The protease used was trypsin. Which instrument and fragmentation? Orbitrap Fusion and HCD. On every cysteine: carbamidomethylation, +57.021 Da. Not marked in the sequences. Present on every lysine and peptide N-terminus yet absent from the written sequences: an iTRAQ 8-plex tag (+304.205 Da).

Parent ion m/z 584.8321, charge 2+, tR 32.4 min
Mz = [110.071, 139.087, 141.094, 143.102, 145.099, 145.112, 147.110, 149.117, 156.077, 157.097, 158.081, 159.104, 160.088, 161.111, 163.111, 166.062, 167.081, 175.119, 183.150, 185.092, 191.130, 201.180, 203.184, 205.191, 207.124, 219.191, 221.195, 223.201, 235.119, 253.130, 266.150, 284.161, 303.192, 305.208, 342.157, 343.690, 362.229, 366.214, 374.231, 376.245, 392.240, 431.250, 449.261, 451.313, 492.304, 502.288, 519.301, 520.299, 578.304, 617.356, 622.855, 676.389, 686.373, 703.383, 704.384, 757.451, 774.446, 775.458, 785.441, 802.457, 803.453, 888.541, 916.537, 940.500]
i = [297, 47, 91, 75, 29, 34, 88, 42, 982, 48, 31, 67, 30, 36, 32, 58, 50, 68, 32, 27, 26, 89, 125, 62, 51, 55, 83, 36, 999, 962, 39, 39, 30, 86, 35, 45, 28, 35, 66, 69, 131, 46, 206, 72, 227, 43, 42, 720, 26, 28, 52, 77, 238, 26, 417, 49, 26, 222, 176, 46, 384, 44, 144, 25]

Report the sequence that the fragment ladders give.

Precursor: m/z 584.8321; charge: 2+; neutral mass: 1167.650 Da.

y ladder as read from the C-terminus, with water plus a proton (19.018) as the base:
y1 156.077: +137.059 = H
y2 253.130: +97.053 = P
y3 366.214: +113.084 = L/I
Subtract the last y ion from the whole peptide (MH+): 802.44 = a gap, not read here

Reading from the N-terminal end, the b series starts at a proton (1.007):
b1 392.240: +391.233 = S with the terminal +304.21
b2 449.261: +57.021 = G
b3 520.299: +71.038 = A
b4 617.356: +97.057 = P
b5 704.384: +87.028 = S
b6 803.453: +99.069 = V
b7 916.537: +113.084 = L/I
Remainder from the last b ion to MH+ minus water: 234.11 = a mass that would fit A + Y, or F + S, or H + P

SGAPSVLPH, calculated mass 1167.655 Da, is the peptide that was matched. Caveat: nothing in these steps tells L from I.

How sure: 0.99
Explained peaks: 235.119 -> y2-H2O | 156.077 -> y1 | 253.130 -> y2 | 520.299 -> b3 | 704.384 -> b5 | 803.453 -> b6 | 110.071 -> immonium H | 686.373 -> b5-H2O | 492.304 -> a3 | 775.458 -> a6 | 449.261 -> b2 | 785.441 -> b6-H2O | 916.537 -> b7 | 392.240 -> b1 | 676.389 -> a5 | 167.081 -> int(PS-H2O) | 157.097 -> int(PS-CO) | 431.250 -> b2-H2O | 888.541 -> a7 | 502.288 -> b3-H2O | 266.150 -> int(PSV-H2O) | 284.161 -> int(PSV) | 366.214 -> y3 | 617.356 -> b4 | 185.092 -> int(PS)